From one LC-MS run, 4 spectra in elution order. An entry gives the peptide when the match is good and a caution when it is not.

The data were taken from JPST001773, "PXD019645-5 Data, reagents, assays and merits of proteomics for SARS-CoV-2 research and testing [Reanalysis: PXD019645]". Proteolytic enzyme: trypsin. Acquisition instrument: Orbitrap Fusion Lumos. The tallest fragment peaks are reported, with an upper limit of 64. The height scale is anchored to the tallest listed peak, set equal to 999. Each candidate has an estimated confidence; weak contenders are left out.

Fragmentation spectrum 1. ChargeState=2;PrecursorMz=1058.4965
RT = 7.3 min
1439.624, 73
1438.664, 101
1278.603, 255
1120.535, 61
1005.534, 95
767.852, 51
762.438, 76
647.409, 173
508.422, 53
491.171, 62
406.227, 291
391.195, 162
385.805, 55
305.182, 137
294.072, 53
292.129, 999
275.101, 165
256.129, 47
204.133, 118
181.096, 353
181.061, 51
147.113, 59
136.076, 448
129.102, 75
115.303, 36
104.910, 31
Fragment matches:
| m/z | ion |
|---|---|
| 147.113 | y1 |
| 204.133 | y2 |
| 305.182 | y3 |
| 406.227 | y4 |
| 647.409 | y6 |
| 762.438 | y7 |
| 1005.534 | y9 |
| 1120.535 | y10 |
| 1278.603 | y12 |
| 1438.664 | y13 |
| 292.129 | b2 |
| 391.195 | b3 |
| 129.102 | y1-H2O |
| 767.852 | y14-NH3++ |
| 275.101 | b2-NH3 |
| 136.076 | Imm-Y |
Candidate: YQVSSLC[Carbamidomethyl]GTDNEDKITTGK, 0.99
PTMs: carbamidomethylation on C7 | Mass error: -0.3 ppm | Order not fixed by the main ion series: Y1-Q2, S4-L6, G8-T9, N11-E12, K14-I15

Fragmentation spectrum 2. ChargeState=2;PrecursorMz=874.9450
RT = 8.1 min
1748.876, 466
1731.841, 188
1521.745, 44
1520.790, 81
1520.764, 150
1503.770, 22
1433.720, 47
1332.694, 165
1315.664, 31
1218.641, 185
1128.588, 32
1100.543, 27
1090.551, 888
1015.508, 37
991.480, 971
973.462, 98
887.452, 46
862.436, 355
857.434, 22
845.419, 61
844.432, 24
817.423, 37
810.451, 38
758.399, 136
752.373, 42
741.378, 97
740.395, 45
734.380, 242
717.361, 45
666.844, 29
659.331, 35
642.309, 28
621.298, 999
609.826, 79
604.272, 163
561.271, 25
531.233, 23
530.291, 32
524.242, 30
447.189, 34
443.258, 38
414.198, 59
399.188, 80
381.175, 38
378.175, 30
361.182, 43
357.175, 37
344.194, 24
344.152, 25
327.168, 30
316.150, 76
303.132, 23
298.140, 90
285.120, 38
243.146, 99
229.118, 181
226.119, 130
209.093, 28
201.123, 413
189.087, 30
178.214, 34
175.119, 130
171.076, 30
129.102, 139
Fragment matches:
| m/z | ion |
|---|---|
| 175.119 | y1 |
| 361.182 | y3 |
| 524.242 | y4 |
| 621.298 | y5 |
| 734.380 | y6 |
| 862.436 | y7 |
| 991.480 | y8 |
| 1090.551 | y9 |
| 1218.641 | y10 |
| 609.826 | y10++ |
| 1332.694 | y11 |
| 666.844 | y11++ |
| 1433.720 | y12 |
| 717.361 | y12++ |
| 1520.764 | y13 |
| 817.423 | y14++ |
| 229.118 | b2 |
| 316.150 | b3 |
| 531.233 | b5 |
| 659.331 | b6 |
| 758.399 | b7 |
| 887.452 | b8 |
| 1015.508 | b9 |
| 1128.588 | b10 |
| 344.152 | y3-NH3 |
| 604.272 | y5-NH3 |
| 844.432 | y7-H2O |
| 845.419 | y7-NH3 |
| 973.462 | y8-H2O |
| 1315.664 | y11-NH3 |
| 752.373 | y13-NH3++ |
| 298.140 | b3-H2O |
| 399.188 | b4-H2O |
| 642.309 | b6-NH3 |
| 740.395 | b7-H2O |
| 741.378 | b7-NH3 |
| 201.123 | a2 |
| 1748.876 | p |
| 171.076 | ST-H2O internal |
| 189.087 | ST internal |
| 243.146 | NK internal |
| 344.194 | TNK internal |
| 357.175 | VEQ internal |
| 443.258 | TNKV internal |
| 447.189 | PYGE internal |
Candidate: DISTNKVEQIPYGER, 0.99
PTMs: none | Mass error: +0.8 ppm | Order not fixed by the main ion series: G13-E14

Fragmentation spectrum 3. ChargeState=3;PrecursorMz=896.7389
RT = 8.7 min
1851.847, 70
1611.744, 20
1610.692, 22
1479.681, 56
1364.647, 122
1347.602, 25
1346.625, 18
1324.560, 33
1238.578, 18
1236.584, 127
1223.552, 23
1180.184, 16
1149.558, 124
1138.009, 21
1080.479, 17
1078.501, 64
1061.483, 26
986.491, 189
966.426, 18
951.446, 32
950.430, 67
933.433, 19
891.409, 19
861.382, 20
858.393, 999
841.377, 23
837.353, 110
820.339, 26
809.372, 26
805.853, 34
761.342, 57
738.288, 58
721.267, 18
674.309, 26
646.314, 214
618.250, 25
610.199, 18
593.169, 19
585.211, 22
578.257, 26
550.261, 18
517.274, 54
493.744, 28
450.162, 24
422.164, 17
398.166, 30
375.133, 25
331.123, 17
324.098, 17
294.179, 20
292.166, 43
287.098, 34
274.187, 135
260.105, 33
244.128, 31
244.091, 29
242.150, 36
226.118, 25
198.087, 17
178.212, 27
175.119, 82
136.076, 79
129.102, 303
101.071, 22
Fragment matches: -
Candidate: unassigned

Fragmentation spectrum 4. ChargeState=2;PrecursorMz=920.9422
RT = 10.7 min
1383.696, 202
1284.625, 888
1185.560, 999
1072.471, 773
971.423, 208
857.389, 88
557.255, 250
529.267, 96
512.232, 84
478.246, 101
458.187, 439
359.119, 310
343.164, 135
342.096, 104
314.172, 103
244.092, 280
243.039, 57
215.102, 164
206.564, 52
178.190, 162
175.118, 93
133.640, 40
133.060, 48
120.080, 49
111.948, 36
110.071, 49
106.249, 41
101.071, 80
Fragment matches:
| m/z | ion |
|---|---|
| 175.118 | y1 |
| 478.246 | y4 |
| 857.389 | y7 |
| 971.423 | y8 |
| 1072.471 | y9 |
| 1185.560 | y10 |
| 1284.625 | y11 |
| 1383.696 | y12 |
| 215.102 | b2 |
| 343.164 | b3 |
| 458.187 | b4 |
| 557.255 | b5 |
| 244.092 | DQ internal |
| 314.172 | DVV internal |
| 359.119 | DQD internal |
| 101.071 | Imm-Q |
Candidate: VDQDVVITNSYETAMR, 0.99
PTMs: none | Mass error: +1.4 ppm | Order not fixed by the main ion series: V1-D2, S10-E12, T13-M15